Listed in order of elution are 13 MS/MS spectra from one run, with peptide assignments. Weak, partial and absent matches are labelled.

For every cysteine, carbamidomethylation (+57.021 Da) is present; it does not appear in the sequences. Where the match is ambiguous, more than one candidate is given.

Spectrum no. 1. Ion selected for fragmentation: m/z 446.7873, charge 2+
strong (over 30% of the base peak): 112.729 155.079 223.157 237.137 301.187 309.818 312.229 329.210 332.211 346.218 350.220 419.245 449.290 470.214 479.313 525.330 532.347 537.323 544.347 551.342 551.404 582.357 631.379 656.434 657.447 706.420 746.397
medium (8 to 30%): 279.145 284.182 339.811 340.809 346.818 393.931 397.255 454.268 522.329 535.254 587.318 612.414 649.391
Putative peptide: VHIVVTPK - 95%
Mods: none
Error: +6.6 ppm
Interpreted peaks: 237.137 -> b2, 312.229 -> internal IVV, 332.211 -> b3-H2O, 350.220 -> b3, 397.255 -> y7++, 449.290 -> b4, 525.330 -> y5-H2O, 649.391 -> b6, 656.434 -> y6

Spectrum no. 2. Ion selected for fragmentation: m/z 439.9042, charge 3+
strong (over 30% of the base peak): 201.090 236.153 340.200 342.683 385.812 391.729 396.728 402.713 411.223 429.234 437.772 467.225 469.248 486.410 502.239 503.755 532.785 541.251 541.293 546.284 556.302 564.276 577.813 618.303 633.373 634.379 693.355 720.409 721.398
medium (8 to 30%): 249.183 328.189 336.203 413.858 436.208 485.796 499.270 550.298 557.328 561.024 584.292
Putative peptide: FAELHSPNKFK - 90%
Mods: none
Error: +2.3 ppm
Interpreted peaks: 429.234 -> y7++, 503.755 -> b9-H2O++, 541.293 -> y9-H2O++, 550.298 -> y9++, 633.373 -> y5, 720.409 -> y6

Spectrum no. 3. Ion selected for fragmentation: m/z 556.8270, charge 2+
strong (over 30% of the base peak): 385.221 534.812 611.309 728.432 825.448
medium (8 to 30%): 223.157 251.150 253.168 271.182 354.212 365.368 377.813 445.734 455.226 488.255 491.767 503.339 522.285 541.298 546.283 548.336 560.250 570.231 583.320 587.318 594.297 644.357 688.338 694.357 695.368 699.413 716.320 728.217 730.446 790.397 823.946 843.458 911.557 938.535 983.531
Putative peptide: LRDPETLIR - 99%
Mods: none
Error: +4.0 ppm
Interpreted peaks: 253.168 -> b2-NH3, 385.221 -> b3, 491.767 -> y8-NH3++, 694.357 -> b6-H2O, 728.432 -> y6, 825.448 -> b7, 843.458 -> y7, 938.535 -> b8

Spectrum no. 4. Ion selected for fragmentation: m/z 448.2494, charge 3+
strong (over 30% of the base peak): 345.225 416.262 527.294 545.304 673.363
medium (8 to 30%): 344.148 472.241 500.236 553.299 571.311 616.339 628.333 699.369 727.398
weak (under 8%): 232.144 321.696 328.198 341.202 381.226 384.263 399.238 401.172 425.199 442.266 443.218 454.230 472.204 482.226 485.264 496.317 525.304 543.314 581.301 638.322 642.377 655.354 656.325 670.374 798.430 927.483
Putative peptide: VKVDEVGAEALGR - 99%
Mods: none
Error: +0.8 ppm
Interpreted peaks: 232.144 -> y2, 328.198 -> y3-NH3, 344.148 -> internal VDE, 345.225 -> y3, 399.238 -> y4-NH3, 416.262 -> y4, 442.266 -> b4, 472.241 -> internal KVDE, 500.236 -> y10-NH3++, 527.294 -> y5-H2O, 543.314 -> a5, 545.304 -> y5, 553.299 -> b5-H2O, 571.311 -> b5, 616.339 -> y6, 655.354 -> y7-H2O, 656.325 -> y7-NH3, 670.374 -> b6, 673.363 -> y7, 727.398 -> b7, 798.430 -> b8, 927.483 -> b9

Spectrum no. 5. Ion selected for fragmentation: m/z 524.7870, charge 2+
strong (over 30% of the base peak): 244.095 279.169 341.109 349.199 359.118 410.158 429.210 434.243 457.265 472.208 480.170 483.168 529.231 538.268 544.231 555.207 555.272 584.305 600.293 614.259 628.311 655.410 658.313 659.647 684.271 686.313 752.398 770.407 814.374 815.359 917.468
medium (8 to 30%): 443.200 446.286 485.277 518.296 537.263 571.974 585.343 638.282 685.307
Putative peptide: LKNEDLGFL - 98%
Mods: none
Error: -0.6 ppm
Interpreted peaks: 279.169 -> y2, 485.277 -> b4, 600.293 -> b5, 752.398 -> b7-H2O, 770.407 -> b7, 917.468 -> b8

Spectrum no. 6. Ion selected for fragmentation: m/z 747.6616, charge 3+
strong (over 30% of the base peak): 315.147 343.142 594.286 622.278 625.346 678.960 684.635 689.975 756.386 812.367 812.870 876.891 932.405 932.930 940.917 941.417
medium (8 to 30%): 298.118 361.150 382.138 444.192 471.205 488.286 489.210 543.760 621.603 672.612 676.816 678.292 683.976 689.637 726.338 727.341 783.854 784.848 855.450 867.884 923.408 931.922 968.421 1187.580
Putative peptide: SSWQEGDTYTCAVMHEALR - 99%
Mods: only the fixed ones
Error: +0.1 ppm
Interpreted peaks: 315.147 -> internal WQ, 343.142 -> b3-H2O, 361.150 -> b3, 471.205 -> b4-H2O, 488.286 -> y4, 489.210 -> b4, 543.760 -> y9++, 594.286 -> y10++, 625.346 -> y5, 689.637 -> y17+++, 689.975 -> y17+++ iso1, 726.338 -> y12++, 756.386 -> y6, 783.854 -> y13++, 812.367 -> y14++, 812.870 -> y14++ iso1, 855.450 -> y7, 867.884 -> y15-H2O++, 876.891 -> y15++, 931.922 -> y16-H2O++, 932.405 -> y16-NH3++, 940.917 -> y16++, 1187.580 -> y10

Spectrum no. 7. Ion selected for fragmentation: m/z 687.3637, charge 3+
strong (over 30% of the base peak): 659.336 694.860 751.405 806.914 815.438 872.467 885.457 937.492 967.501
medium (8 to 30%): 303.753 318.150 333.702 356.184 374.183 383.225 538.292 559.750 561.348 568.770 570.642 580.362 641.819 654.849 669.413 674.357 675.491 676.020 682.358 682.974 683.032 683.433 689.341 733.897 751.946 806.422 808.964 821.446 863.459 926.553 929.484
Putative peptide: SVMLQIAATELEKEEGRR - 90%
Mods: none
Error: -1.9 ppm
Interpreted peaks: 318.150 -> b3, 659.336 -> y11++, 694.860 -> y12++, 751.405 -> y13++, 806.422 -> y14-H2O++, 806.914 -> y14-NH3++, 815.438 -> y14++, 863.459 -> y15-NH3++, 885.457 -> y7-H2O, 937.492 -> y16++

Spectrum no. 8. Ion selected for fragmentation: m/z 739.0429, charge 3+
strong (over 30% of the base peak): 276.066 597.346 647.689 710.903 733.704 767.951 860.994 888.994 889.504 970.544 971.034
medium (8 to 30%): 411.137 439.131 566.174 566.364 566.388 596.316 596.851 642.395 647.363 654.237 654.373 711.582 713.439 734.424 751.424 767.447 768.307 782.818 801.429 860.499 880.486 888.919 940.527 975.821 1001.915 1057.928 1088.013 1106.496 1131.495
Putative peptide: CDYGWLLDASVRHPVTVAR - 90%
Mods: only the fixed ones
Error: +2.9 ppm
Interpreted peaks: 276.066 -> b2, 411.137 -> a3, 439.131 -> b3, 596.851 -> y11++, 642.395 -> y6, 654.373 -> y12++, 710.903 -> y13++, 767.447 -> y14++, 860.499 -> y15++, 860.994 -> y15++ iso1, 880.486 -> y16-NH3++, 888.994 -> y16++, 889.504 -> y16++ iso1, 970.544 -> y17++

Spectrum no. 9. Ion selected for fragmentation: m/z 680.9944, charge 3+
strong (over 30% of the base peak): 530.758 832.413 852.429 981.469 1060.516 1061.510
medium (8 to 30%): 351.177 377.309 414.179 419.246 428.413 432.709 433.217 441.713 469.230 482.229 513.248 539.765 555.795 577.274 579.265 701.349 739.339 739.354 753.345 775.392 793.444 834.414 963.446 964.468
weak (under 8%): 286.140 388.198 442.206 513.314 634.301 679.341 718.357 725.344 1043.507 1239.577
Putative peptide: FHEVPELEPMGPVCPFR - 99%
Mods: only the fixed ones
Error: +0.8 ppm
Interpreted peaks: 388.198 -> y6++, 414.179 -> b3, 419.246 -> y3, 469.230 -> internal PELE, 482.229 -> y8++, 513.248 -> b4, 530.758 -> y9++, 539.765 -> b9++, 579.265 -> y4, 739.339 -> b6, 775.392 -> y6, 832.413 -> y7, 834.414 -> b7-H2O, 852.429 -> b7, 963.446 -> y8, 981.469 -> b8, 1060.516 -> y9

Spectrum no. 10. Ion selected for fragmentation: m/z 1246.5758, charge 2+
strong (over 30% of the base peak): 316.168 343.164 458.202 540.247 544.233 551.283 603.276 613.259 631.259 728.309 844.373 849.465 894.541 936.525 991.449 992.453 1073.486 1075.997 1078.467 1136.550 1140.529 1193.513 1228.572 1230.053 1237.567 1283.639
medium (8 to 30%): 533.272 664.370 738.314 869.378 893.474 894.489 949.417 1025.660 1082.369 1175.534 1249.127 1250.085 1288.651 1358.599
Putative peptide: AAAEGGSSNVFSMFDQTQIQEFK - 99%
Mods: none
Error: +1.8 ppm
Interpreted peaks: 343.164 -> b4, 533.272 -> y4-H2O, 544.233 -> b7, 551.283 -> y4, 603.276 -> a8, 613.259 -> b8-H2O, 631.259 -> b8, 664.370 -> y5, 844.373 -> b10, 893.474 -> y7, 991.449 -> b11, 992.453 -> b11 iso1, 1078.467 -> b12, 1136.550 -> y9, 1175.534 -> y21++, 1237.567 -> p-H2O++, 1283.639 -> y10

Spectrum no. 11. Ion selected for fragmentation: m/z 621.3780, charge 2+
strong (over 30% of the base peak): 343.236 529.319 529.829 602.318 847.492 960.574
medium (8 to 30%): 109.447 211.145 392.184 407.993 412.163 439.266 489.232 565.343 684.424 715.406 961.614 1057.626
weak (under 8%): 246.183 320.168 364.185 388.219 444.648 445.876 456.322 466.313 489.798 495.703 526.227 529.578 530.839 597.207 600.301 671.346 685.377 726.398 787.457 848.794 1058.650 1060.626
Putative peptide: LAPIYDLIPVK - 99%
Mods: none
Error: -1.3 ppm
Interpreted peaks: 211.145 -> internal PI, 246.183 -> y2, 343.236 -> y3, 392.184 -> internal IYD, 456.322 -> y4, 489.232 -> internal PIYD, 529.319 -> y9++, 602.318 -> internal PIYDL, 684.424 -> y6, 715.406 -> internal PIYDLI, 847.492 -> y7, 960.574 -> y8, 1057.626 -> y9

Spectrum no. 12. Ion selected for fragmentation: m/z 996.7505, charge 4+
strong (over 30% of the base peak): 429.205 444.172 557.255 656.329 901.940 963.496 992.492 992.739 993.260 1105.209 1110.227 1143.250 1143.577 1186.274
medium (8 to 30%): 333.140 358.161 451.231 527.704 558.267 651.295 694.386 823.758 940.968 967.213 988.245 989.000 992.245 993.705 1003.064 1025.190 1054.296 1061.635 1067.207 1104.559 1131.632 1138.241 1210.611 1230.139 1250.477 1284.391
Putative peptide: IDEAQVEQDAQALFQAGELKWGTDEEKFITIFGTR - 60%; alternatively something unlisted - 40%
Interpreted peaks: 358.161 -> b3, 429.205 -> b4, 444.172 -> internal DEAQ, 557.255 -> b5, 656.329 -> b6, 694.386 -> y6, 992.245 -> p-H2O++++, 992.492 -> p-NH3++++, 992.739 -> p-NH3++++ iso1, 1067.207 -> y28+++, 1110.227 -> y29+++, 1143.250 -> y30+++, 1143.577 -> y30+++ iso1

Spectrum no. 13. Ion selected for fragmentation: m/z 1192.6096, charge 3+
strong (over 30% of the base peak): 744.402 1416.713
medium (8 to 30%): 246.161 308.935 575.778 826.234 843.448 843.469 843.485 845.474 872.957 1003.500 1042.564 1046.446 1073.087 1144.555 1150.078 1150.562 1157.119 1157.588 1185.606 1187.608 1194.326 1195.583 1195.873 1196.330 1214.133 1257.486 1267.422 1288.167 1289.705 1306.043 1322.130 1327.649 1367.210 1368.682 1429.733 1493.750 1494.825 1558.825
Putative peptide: YLGGTQDPAQKEDLLLDLIGDGLFCVPSVNTAR - 60%; alternatively something unlisted - 40%
Interpreted peaks: 744.402 -> y7, 843.469 -> y8, 1003.500 -> y9, 1150.562 -> y10, 1416.713 -> b26++

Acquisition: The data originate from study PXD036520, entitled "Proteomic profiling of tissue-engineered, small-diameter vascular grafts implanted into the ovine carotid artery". This sample is of Ovis aries origin. Protease for the digest: trypsin. Instrument used: timsTOF Pro.